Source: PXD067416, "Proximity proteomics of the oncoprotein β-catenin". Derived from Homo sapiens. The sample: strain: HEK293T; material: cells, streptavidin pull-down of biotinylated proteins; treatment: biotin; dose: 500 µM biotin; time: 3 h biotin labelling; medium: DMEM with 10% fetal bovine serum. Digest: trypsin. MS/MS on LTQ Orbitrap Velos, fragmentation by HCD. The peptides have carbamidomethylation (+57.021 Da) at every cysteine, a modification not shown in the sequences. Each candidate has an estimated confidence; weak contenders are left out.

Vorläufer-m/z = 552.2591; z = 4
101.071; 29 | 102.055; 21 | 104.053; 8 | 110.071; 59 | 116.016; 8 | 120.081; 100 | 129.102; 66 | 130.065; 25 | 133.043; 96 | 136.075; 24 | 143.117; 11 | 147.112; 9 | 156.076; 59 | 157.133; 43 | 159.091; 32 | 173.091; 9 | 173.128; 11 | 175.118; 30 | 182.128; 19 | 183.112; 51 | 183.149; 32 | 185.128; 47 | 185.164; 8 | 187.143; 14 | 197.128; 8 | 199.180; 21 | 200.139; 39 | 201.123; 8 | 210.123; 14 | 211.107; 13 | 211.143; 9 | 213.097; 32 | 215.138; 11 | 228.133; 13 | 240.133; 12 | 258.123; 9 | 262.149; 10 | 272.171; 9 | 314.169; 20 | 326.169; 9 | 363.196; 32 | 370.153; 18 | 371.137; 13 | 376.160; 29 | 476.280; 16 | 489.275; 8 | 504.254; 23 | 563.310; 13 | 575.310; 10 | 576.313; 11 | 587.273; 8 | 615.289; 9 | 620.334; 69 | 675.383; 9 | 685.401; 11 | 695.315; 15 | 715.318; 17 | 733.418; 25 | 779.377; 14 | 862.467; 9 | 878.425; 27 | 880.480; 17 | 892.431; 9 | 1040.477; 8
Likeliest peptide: QVCPLDNREWEFQKYGH
Chance of being right: 90%
Modified residues: only the fixed ones | Chemical formula: C98H140N28O29S | Calculated mass: 2205.0062 Da | Precursor error: +0.5 ppm | Matched intensity: 45% | Bond coverage: 6 of 16 | Observed mass: 2205.007 Da
Interpreted peaks: 101.07 is a1; 102.06 is imm(E); 110.07 is imm(H); 120.08 is imm(F); 133.04 is imm(C(cam)); 136.08 is imm(Y); 156.08 is y1; 159.09 is imm(W); 200.14 is a2; 210.12 is b2-H2O; 211.11 is b2-NH3; 213.10 is y2; 228.13 is b2; 326.17 is PLD internal; 370.15 is b3-H2O; 371.14 is b3-NH3; 376.16 is y3; 504.25 is y4; 615.29 is y5-NH3; 695.32 is b6-H2O; 779.38 is y6